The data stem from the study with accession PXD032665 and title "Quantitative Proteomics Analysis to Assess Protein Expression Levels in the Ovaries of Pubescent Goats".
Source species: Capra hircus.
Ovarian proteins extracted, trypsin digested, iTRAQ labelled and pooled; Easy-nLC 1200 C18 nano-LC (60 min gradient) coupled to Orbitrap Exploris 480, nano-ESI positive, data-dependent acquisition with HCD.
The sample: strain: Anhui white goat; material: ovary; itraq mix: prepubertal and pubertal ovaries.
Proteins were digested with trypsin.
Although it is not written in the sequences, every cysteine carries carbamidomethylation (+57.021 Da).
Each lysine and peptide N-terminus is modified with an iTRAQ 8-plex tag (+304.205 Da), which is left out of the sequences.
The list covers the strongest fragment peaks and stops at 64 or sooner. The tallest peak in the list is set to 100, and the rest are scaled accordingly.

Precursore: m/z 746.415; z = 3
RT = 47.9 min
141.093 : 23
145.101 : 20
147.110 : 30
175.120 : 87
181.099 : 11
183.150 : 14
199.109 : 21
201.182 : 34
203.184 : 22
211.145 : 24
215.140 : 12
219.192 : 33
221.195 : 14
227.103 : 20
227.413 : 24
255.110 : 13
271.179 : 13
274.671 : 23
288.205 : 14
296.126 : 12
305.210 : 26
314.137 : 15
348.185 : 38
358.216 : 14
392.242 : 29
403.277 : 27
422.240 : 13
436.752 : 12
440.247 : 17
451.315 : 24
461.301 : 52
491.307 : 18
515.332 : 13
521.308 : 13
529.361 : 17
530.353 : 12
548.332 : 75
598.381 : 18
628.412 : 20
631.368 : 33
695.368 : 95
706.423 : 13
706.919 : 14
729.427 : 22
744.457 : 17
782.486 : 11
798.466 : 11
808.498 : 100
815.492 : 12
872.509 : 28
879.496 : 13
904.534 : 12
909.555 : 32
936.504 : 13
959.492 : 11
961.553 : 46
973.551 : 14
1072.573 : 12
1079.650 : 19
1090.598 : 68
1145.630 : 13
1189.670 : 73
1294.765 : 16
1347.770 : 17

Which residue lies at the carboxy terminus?
R, arginine.

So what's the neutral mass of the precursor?
First m/z − 1.00728, then × 3: 2236.223 Da.

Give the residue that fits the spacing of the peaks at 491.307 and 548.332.
For a gap of 57.025, the match is glycine (G), with residue mass 57.021.

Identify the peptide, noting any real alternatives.
#1 SVGM[+15.9949]IAGGTGITPM[+15.9949]LQVIR, confident, 99%

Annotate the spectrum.
175.120 = y1; 271.179 = y2-NH3; 288.205 = y2; 305.210 = intact tag; 392.242 = b1; 436.752 = y7^2+; 491.307 = b2; 515.332 = y4; 548.332 = b3; 628.412 = y5; 631.368 = b4-CH4SO; 695.368 = b4; 744.457 = b5-CH4SO; 808.498 = y7-CH4SO; 815.492 = b6-CH4SO; 872.509 = y7; 879.496 = b6; 936.504 = b7; 973.551 = y8; 1079.650 = y10-CH4SO

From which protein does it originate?
NADH-cytochrome b5 reductase 3 (A0A8C2N7R3), residues 188 to 206 (shared; other genes: 9).

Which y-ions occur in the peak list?
y1, y2, y4, y5, y7 and y8.